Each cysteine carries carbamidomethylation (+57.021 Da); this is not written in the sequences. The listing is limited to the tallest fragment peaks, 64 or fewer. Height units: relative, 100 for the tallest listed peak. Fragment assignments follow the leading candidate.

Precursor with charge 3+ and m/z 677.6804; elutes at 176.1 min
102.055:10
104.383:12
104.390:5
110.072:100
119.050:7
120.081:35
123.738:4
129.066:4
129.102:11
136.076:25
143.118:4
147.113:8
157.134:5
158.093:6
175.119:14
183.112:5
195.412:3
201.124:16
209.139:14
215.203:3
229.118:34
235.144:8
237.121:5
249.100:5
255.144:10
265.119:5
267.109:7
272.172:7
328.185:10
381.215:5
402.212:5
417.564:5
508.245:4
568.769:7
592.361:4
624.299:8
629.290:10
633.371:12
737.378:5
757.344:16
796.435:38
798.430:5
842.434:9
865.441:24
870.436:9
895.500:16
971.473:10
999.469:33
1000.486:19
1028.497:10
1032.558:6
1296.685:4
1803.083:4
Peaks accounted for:
m/z 175.119: y1 +R
m/z 272.172: y2 +P
m/z 633.371: y5 +TLF
m/z 796.435: y6 +Y
m/z 895.500: y7 +V
m/z 1032.558: y8 +H
m/z 629.290: b5
m/z 757.344: b7 +AG
m/z 870.436: b8 +L
m/z 999.469: b9 +E
m/z 568.769: b10 2+ +H
m/z 158.093: y1-NH3
m/z 255.144: y2-NH3
m/z 402.212: y3-NH3
m/z 842.434: a8
m/z 971.473: a9
m/z 129.066: internal AG
m/z 237.121: internal YT-CO
m/z 249.100: internal EH-H2O
m/z 265.119: internal YT
m/z 267.109: internal EH
m/z 102.055: Imm-E
m/z 110.072: Imm-H
m/z 120.081: Imm-F
m/z 136.076: Imm-Y
Leading candidate: REEVDAGLEHVYTLFPR
ID confidence: 99%
Molecular formula: C91H139N25O28 | Theoretical neutral mass: 2030.0221 Da | Precursor mass error: -1.4 ppm | Explained intensity: 62% | Backbone bonds with an ion: 9 of 16 | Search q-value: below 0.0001 | Protein: ABC transporter, ATP-binding protein (L490_2720, A0ABR4RJ65) | Residues: 106-122 | Protein's organism: Bordetella bronchiseptica | Precursor neutral mass: 2030.019 Da | Order not shown by the fragments: R1-D5, A6-G7, T13-F15
Apparently also in the isolation window: IDVYGALNEYAK/2 at m/z 678.34, with y1 147.113, b2 229.118, b3 328.185, y3 381.215, y5 624.299, y6 737.378, y8 865.441, y9 1028.497

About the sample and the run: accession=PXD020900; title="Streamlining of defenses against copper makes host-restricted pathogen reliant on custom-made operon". The biological material was derived from Bordetella bronchiseptica. Sample conditions: material: cells; medium: Stainer-Scholte medium. Peptides were produced with trypsin as the protease. Instrument used: Q Exactive.